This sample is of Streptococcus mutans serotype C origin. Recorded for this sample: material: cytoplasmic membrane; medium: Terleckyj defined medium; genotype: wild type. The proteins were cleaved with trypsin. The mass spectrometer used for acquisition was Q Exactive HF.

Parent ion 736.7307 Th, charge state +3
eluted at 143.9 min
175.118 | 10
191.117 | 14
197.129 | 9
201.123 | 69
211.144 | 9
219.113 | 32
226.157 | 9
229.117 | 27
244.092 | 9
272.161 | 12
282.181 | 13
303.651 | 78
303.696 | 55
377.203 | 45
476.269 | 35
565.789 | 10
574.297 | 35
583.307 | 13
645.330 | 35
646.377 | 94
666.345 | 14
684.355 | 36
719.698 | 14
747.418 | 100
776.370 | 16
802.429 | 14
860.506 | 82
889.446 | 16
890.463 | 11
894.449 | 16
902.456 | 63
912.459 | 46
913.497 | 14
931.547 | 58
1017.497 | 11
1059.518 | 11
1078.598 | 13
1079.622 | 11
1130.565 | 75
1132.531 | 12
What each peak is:
- 377.203: y_3 +TEK
- 476.269: y_4 +V
- 646.377: y_6 +GL
- 747.418: y_7 +T
- 860.506: y_8 +L
- 931.547: y_9 +A
- 1078.598: y_10 +F
- 229.117: b_2 +DL
- 583.307: b_5 +PKE
- 912.459: b_8 +IDT
- 1059.518: b_9 +F
- 1130.565: b_10 +A
- 565.789: b_10(2+)
- 894.449: b_8-H2O
- 201.123: a_2
- 191.117: internal-FA-CO
- 211.144: internal-LP
- 219.113: internal-FA
- 272.161: internal-LTG
- 684.355: internal-PKEIDT
Best candidate: DLPKEIDTFAFALTGLVTEK
Confidence in the match: 0.99
Modified residues: none; Error: -1.0 ppm; Intensity explained: 64%; Backbone bonds with an ion: 11 of 19; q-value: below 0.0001; Taxon: Streptococcus mutans; Neutral mass: 2207.170 Da; Order not shown by the fragments: D1-L2, P3-E5, I6-T8, G15-L16, T18-K20